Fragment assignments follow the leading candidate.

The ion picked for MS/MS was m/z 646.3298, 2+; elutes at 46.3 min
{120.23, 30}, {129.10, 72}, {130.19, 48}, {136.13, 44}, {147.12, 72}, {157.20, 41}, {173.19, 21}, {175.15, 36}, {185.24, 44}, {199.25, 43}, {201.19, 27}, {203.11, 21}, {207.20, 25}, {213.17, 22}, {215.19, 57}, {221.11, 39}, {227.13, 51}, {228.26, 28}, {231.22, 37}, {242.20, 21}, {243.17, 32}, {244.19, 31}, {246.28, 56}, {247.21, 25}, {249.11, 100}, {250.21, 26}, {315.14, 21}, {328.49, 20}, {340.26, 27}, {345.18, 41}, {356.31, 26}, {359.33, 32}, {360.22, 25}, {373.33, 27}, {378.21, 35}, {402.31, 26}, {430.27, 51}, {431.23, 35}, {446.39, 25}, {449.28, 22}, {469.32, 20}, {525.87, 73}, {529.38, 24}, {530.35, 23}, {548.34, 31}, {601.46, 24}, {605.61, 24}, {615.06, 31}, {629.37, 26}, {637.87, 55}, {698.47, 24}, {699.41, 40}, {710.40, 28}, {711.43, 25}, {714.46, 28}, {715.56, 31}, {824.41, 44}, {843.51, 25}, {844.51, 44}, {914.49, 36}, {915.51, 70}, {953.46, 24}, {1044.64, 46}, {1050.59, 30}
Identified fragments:
147.12  y(1) +K
246.28  y(2) +V
359.33  y(3) +I
430.27  y(4) +A
529.38  y(5) +V
714.46  y(7) +NA
843.51  y(8) +E
914.49  y(9) +A
249.11  b(2) +M(ox)T
378.21  b(3) +E
129.10  y(1)-H2O
221.11  a(2)
Best match: M(ox)TEAENAVAIVK
Certainty: confident
Mods: oxidation on M1 | Elemental formula: C54H94N14O20S | Monoisotopic mass: 1290.6490 Da | Precursor mass error: -3.0 ppm | Share of listed intensity explained: 25% | Bond coverage: 9 of 11 | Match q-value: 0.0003 | Measured neutral mass: 1290.645 Da

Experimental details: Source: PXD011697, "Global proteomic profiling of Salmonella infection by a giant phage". Species: Salmonella phage SPN3US. Experimental condition: material: cells; medium: M9CA medium with glucose. The digest was prepared with trypsin. Source instrument: Orbitrap Fusion Lumos. Low-resolution MS/MS; allow 0.5 m/z on fragment masses.